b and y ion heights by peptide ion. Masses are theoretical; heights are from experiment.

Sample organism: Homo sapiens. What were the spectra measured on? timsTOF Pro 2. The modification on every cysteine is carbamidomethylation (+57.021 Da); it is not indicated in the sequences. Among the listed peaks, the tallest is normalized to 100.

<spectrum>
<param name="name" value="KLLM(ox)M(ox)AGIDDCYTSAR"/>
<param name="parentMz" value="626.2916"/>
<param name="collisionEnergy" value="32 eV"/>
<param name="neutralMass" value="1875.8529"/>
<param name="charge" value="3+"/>
<mz>355.270 360.693 434.236 597.299 720.378 757.330 777.400 872.357 890.484 987.384 1005.511</mz>
<intensity>71 100 75 53 27 80 50 51 34 33 40</intensity>
<ion>"b3" "b6(2+)" "y4" "y5" "b6" "y6" "b7" "y7" "b8" "y8" "b9"</ion>
</spectrum>

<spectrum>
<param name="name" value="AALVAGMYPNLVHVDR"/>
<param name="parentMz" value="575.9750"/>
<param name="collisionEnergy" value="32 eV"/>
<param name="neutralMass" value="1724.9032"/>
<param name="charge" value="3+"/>
<mz>355.234 389.214 475.264 526.273 556.796 622.316 625.342 686.346 735.880 738.426 776.403 852.469 949.521 1112.585</mz>
<intensity>42 23 48 25 27 51 100 32 34 27 25 25 40 15</intensity>
<ion>"b4" "y3" "y8(2+)" "y4" "y9(2+)" "y10(2+)" "y5" "y12(2+)" "y13(2+)" "y6" "b15(2+)" "y7" "y8" "y9"</ion>
</spectrum>

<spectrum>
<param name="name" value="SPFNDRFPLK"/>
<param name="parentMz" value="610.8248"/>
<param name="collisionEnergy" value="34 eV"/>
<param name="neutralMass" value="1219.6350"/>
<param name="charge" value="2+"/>
<mz>357.250 504.318 660.419 717.331 775.446 864.400 889.489 1074.537 1133.610</mz>
<intensity>22 65 63 43 100 65 86 43 40</intensity>
<ion>"y3" "y4" "y5" "b6" "y6" "b7" "y7" "b9" "y9"</ion>
</spectrum>

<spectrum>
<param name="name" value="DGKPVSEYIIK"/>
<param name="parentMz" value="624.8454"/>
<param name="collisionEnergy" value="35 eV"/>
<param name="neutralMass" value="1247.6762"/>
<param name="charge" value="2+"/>
<mz>260.197 301.151 373.281 398.203 536.344 584.304 665.387 713.346 752.419 851.487 876.410 948.540 989.494</mz>
<intensity>75 66 84 62 70 60 55 41 64 60 44 100 26</intensity>
<ion>"y2" "b3" "y3" "b4" "y4" "b6" "y5" "b7" "y6" "y7" "b8" "y8" "b9"</ion>
</spectrum>

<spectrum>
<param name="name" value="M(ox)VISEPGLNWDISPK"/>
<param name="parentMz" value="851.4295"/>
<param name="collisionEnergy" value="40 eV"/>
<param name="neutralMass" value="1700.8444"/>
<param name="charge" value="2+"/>
<mz>247.111 331.198 360.195 447.227 576.270 745.388 843.428 859.431 1029.536 1126.589 1342.664 1455.748</mz>
<intensity>40 55 100 45 58 43 39 37 17 13 33 50</intensity>
<ion>"b2" "y3" "b3" "b4" "b5" "y6" "b8" "y7" "y9" "y10" "y12" "y13"</ion>
</spectrum>

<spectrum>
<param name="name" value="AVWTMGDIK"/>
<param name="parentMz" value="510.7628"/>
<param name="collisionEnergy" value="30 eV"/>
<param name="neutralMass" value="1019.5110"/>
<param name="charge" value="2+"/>
<mz>260.197 432.245 458.240 563.286 664.333 850.413</mz>
<intensity>92 46 54 75 97 100</intensity>
<ion>"y2" "y4" "b4" "y5" "y6" "y7"</ion>
</spectrum>

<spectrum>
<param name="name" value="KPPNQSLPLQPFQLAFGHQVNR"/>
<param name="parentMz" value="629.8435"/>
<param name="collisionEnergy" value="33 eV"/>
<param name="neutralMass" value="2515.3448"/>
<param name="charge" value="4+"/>
<mz>516.289 565.309 585.312 652.341 653.348 710.369 765.425 857.438 928.475 975.562</mz>
<intensity>52 89 89 67 69 52 100 46 30 17</intensity>
<ion>"y4" "b5" "y10(2+)" "b6" "y5" "y6" "b7" "y7" "y8" "b9"</ion>
</spectrum>

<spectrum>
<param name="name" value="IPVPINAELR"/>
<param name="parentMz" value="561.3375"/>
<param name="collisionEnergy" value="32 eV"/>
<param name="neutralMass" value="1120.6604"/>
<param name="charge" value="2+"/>
<mz>288.203 310.213 488.283 602.326 634.392 715.410 812.462 834.472 911.531 1008.584</mz>
<intensity>16 21 18 30 8 18 100 18 46 10</intensity>
<ion>"y2" "b3" "y4" "y5" "b6" "y6" "y7" "b8" "y8" "y9"</ion>
</spectrum>